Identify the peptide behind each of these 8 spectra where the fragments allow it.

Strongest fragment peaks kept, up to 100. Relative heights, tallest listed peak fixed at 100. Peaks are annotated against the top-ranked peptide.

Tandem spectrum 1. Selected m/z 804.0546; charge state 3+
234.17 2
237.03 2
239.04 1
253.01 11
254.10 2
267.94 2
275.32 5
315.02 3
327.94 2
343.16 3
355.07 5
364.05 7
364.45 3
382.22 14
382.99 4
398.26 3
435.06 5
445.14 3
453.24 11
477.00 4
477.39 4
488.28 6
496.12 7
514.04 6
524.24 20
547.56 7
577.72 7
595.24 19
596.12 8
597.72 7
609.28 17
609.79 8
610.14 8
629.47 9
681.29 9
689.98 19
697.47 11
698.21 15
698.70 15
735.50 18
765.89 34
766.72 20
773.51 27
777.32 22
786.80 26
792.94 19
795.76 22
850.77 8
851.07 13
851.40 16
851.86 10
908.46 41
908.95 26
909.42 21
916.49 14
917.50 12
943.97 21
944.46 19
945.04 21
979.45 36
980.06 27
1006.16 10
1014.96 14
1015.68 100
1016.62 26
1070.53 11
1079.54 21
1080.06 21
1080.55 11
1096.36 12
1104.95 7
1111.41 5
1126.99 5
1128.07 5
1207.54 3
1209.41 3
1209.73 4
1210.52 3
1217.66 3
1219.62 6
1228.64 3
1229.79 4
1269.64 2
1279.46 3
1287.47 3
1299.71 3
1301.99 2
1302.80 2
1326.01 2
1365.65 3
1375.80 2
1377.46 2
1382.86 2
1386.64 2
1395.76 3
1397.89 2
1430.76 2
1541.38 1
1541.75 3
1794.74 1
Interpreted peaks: 275.32 -> y2 | 488.28 -> y4 | 916.49 -> y8 | 1015.68 -> y9 | 1228.64 -> y11 | 1299.71 -> y12 | 851.40 -> y16^2+ | 908.46 -> y17^2+ | 943.97 -> y18^2+ | 979.45 -> y19^2+ | 1014.96 -> y20^2+ | 1079.54 -> y21^2+ | 253.01 -> b2 | 382.22 -> b3 | 453.24 -> b4 | 524.24 -> b5 | 595.24 -> b6 | 1111.41 -> b11 | 1395.76 -> b14 | 698.21 -> b14^2+ | 1006.16 -> y20-H2O^2+ | 1070.53 -> y21-H2O^2+ | 364.05 -> b3-H2O | 1279.46 -> b13-NH3 | 765.89 -> y14^2+ or y22^3+ | 596.12 -> b6 M+1 | 1016.62 -> y9 M+1
Top hit: DHEAAAN[Deamidated]GNTEANVVEAVENVKK
ID confidence: toss-up, 55%
Could also be: DHEAAANGN[Deamidated]TEANVVEAVENVKK (long shot, 35%)

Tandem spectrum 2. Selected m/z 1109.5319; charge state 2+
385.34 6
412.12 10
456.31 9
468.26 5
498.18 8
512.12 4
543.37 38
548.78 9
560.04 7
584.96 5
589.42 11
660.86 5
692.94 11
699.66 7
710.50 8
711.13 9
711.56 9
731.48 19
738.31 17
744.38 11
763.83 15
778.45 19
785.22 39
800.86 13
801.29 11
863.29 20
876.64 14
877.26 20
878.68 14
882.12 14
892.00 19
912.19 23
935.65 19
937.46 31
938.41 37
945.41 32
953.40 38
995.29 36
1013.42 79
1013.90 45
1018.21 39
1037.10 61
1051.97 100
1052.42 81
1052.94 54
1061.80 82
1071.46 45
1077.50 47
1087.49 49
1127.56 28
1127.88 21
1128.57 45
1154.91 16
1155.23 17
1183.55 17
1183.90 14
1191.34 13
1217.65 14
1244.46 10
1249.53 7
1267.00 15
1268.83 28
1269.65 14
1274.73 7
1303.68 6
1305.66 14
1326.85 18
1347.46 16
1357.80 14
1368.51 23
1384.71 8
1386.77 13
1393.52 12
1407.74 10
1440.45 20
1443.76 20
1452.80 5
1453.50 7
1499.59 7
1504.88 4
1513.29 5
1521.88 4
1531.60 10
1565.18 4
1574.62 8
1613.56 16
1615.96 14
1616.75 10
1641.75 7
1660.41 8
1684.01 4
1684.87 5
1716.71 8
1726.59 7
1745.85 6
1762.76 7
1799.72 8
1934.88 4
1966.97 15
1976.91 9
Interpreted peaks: 456.31 -> y4 | 543.37 -> y5 | 731.48 -> y7 | 1326.85 -> y12 | 1615.96 -> y14 | 1716.71 -> y15 | 1966.97 -> y17 | 1386.77 -> b11 | 744.38 -> b12^2+ | 1574.62 -> b13 | 1762.76 -> b15 | 882.12 -> b15^2+ | 945.41 -> b8-H2O | 1183.55 -> b10-H2O | 1368.51 -> b11-H2O | 1745.85 -> b15-NH3
Top hit: HNSYTC[Carbamidomethyl]EATHK[Carbamidomethyl]TSTSPIVK
ID confidence: long shot, 35%
Could also be: something unlisted (likely, 65%)

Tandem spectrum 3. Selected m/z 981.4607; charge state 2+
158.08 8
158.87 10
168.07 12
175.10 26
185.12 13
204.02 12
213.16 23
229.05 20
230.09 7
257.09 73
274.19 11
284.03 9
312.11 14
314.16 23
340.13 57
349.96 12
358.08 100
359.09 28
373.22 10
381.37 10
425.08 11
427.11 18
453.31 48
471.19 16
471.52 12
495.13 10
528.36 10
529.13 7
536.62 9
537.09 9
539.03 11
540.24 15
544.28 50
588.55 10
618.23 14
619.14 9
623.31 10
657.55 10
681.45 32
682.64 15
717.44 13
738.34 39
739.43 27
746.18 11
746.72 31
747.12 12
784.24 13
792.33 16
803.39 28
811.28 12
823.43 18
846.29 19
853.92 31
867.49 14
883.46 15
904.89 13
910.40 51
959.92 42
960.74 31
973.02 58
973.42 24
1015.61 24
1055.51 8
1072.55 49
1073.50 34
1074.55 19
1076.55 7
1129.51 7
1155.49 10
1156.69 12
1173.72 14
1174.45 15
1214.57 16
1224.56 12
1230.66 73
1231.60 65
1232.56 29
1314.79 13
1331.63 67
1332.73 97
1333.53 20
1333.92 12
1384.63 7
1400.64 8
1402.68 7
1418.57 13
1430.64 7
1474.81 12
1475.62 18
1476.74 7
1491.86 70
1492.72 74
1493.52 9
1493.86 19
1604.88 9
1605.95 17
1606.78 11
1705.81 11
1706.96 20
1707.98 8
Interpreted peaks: 175.10 -> y1 | 274.19 -> y2 | 373.22 -> y3 | 544.28 -> y5 | 681.45 -> y6 | 738.34 -> y7 | 1015.61 -> y9 | 1072.55 -> y10 | 1230.66 -> y12 | 1331.63 -> y13 | 1491.86 -> y14 | 746.72 -> y14^2+ | 1604.88 -> y15 | 1705.81 -> y16 | 257.09 -> b2 | 358.08 -> b3 | 471.19 -> b4 | 1224.56 -> b11 | 1418.57 -> b13 | 1475.62 -> b14 | 158.08 -> y1-NH3 | 883.46 -> y8-H2O | 1055.51 -> y10-NH3 | 340.13 -> b3-H2O | 453.31 -> b4-H2O | 1400.64 -> b13-H2O | 229.05 -> a2 | 359.09 -> b3 M+1 | 682.64 -> y6 M+1 | 1073.50 -> y10 M+1 | 1231.60 -> y12 M+1 | 1476.74 -> b14 M+1 | 1492.72 -> y14 M+1
Top hit: [Delta:H(2)C(2)]-TETLC[Carbamidomethyl]TGTGNYGHGNVVR
ID confidence: very likely, 85%
Could also be: something unlisted (long shot, 15%)

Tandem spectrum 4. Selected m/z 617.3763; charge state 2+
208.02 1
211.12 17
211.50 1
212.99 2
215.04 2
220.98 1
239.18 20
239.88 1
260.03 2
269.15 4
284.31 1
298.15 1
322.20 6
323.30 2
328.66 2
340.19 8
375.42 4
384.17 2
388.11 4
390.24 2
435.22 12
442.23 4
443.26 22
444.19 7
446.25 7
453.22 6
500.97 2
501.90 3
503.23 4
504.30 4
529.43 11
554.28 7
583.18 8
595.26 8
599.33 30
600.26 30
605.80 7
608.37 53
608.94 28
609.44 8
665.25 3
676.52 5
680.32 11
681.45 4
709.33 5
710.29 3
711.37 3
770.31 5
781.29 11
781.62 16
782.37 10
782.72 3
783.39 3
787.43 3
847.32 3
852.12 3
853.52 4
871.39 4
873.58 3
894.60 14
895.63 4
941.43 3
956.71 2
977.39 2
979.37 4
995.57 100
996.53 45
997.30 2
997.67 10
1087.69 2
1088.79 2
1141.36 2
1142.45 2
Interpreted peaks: 260.03 -> y2 | 446.25 -> y4 | 680.32 -> y6 | 781.29 -> y7 | 894.60 -> y8 | 995.57 -> y9 | 239.18 -> b2 | 340.19 -> b3 | 453.22 -> b4 | 554.28 -> b5 | 1087.69 -> b10 | 322.20 -> b3-H2O | 435.22 -> b4-H2O | 211.12 -> a2 | 608.37 -> precursor-H2O^2+ | 681.45 -> y6 M+1 | 895.63 -> y8 M+1 | 996.53 -> y9 M+1 | 1088.79 -> b10 M+1
Top hit: [Delta:H(2)C(2)]-IVTITSFSVIK
ID confidence: likely, 75%
Could also be: something unlisted (long shot, 25%)

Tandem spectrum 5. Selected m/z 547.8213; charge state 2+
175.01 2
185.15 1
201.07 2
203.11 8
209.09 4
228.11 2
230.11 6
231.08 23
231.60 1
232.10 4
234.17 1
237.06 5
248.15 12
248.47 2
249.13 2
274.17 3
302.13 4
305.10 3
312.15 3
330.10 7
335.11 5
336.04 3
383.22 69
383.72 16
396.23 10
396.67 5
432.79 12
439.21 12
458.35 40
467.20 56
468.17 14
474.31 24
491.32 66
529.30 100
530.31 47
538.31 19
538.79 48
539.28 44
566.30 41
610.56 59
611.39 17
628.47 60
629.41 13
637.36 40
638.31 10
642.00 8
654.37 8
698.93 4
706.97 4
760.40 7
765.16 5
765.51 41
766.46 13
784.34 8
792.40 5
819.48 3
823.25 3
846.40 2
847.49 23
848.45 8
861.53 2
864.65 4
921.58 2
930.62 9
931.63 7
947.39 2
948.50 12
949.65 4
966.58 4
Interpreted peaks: 248.15 -> y2 | 458.35 -> y4 | 529.30 -> y5 | 628.47 -> y6 | 765.51 -> y7 | 383.22 -> y7^2+ | 864.65 -> y8 | 432.79 -> y8^2+ | 231.08 -> b2 | 330.10 -> b3 | 467.20 -> b4 | 566.30 -> b5 | 637.36 -> b6 | 847.49 -> b8 | 948.50 -> b9 | 230.11 -> y2-H2O | 312.15 -> b3-H2O | 203.11 -> a2 | 302.13 -> a3 | 439.21 -> a4 | 819.48 -> a8 | 538.79 -> precursor-H2O^2+ | 468.17 -> b4 M+1 | 530.31 -> y5 M+1 | 629.41 -> y6 M+1 | 638.31 -> b6 M+1 | 766.46 -> y7 M+1 | 848.45 -> b8 M+1 | 949.65 -> b9 M+1
Top hit: [Delta:H(2)C(2)]-FGVHVAPITK
ID confidence: likely, 75%
Could also be: something unlisted (long shot, 25%)

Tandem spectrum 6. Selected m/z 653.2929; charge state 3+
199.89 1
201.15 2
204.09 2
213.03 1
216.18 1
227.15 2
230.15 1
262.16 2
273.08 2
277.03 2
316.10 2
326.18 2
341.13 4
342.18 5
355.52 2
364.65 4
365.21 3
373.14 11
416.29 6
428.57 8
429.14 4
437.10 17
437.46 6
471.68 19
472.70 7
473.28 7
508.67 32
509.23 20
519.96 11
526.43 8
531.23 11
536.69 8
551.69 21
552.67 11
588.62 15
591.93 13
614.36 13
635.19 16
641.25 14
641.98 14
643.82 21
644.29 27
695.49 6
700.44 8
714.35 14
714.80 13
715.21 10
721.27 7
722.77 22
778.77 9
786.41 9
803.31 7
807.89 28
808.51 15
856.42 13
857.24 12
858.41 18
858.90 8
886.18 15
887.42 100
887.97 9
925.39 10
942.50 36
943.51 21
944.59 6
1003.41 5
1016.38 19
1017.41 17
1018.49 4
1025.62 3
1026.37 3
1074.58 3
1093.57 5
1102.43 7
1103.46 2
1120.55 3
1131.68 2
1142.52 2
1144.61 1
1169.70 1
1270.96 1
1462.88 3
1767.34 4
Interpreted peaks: 416.29 -> y3 | 531.23 -> y4 | 942.50 -> y8 | 471.68 -> y8^2+ | 1102.43 -> y9 | 551.69 -> y9^2+ | 644.29 -> y11^2+ | 277.03 -> b2 | 437.10 -> b3 | 364.65 -> b6^2+ | 856.42 -> b7 | 1016.38 -> b8 | 508.67 -> b8^2+ | 714.35 -> b12^2+ | 925.39 -> y8-NH3 | 943.51 -> y8 M+1 | 1103.46 -> y9 M+1
Top hit: [Delta:H(2)C(2)]-HIC[Carbamidomethyl]FSGQC[Carbamidomethyl]PDQADLQR
ID confidence: very likely, 85%
Could also be: something unlisted (long shot, 15%)

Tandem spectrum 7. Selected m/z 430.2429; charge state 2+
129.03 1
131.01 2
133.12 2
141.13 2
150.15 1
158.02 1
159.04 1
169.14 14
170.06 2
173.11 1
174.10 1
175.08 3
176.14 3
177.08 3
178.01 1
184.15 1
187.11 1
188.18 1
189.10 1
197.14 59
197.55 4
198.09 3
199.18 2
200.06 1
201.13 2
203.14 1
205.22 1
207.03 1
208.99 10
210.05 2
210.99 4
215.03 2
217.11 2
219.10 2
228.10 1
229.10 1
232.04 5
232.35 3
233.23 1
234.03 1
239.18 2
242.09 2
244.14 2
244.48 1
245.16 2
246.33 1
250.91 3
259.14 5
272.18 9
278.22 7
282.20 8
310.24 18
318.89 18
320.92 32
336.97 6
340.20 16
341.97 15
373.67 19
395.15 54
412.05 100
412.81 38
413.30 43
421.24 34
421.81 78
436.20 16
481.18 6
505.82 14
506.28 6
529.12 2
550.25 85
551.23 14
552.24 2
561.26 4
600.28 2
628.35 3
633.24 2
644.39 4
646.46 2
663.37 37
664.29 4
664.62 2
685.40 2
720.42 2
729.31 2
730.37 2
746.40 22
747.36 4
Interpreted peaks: 175.08 -> y1 | 232.04 -> y2 | 436.20 -> y4 | 550.25 -> y5 | 663.37 -> y6 | 720.42 -> y7 | 197.14 -> b2 | 310.24 -> b3 | 628.35 -> b6 | 685.40 -> b7 | 215.03 -> y2-NH3 | 169.14 -> a2 | 282.20 -> a3 | 421.24 -> precursor-H2O^2+ | 551.23 -> y5 M+1 | 664.29 -> y6 M+1
Top hit: [Delta:H(2)C(2)]-IGINGFGR
ID confidence: long shot, 35%
Could also be: something unlisted (likely, 65%)

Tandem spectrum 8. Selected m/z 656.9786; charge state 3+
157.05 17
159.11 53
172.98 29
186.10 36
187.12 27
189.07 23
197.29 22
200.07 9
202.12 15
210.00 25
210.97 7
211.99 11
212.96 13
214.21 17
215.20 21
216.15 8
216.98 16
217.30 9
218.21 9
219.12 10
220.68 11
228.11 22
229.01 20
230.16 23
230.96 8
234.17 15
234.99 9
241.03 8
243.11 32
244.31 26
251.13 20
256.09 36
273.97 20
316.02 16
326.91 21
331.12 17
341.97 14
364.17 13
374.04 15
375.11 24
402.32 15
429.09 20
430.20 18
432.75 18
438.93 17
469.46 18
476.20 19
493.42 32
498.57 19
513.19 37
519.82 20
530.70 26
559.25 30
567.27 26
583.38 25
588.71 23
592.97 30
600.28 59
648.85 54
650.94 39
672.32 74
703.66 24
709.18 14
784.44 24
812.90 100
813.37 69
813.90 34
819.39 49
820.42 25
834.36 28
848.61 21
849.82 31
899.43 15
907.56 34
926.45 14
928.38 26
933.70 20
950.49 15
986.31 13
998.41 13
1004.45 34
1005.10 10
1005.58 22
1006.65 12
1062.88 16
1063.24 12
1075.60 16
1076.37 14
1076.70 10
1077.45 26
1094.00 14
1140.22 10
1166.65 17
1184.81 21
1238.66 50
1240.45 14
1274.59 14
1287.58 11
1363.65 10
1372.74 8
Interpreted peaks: 331.12 -> y3 | 672.32 -> y6 | 819.39 -> y7 | 1004.45 -> y9 | 1075.60 -> y10 | 1238.66 -> y11 | 784.44 -> y14^2+ | 812.90 -> y15^2+ | 848.61 -> y16^2+ | 899.43 -> y17^2+ | 172.98 -> b2 | 256.09 -> b3-H2O | 513.19 -> b6-H2O | 650.94 -> precursor-H2O^3+ | 820.42 -> y7 M+1
Top hit: N[Deamidated]GTAGESIYAGKFPDESPK
ID confidence: very likely, 90%

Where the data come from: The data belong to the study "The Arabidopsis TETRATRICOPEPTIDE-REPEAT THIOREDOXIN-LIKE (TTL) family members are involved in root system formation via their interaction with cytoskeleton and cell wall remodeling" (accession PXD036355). This one is from Arabidopsis thaliana. The proteins had been digested by trypsin. Data were collected on Orbitrap Fusion. Fragments were measured at unit resolution, so match them within 0.5 m/z.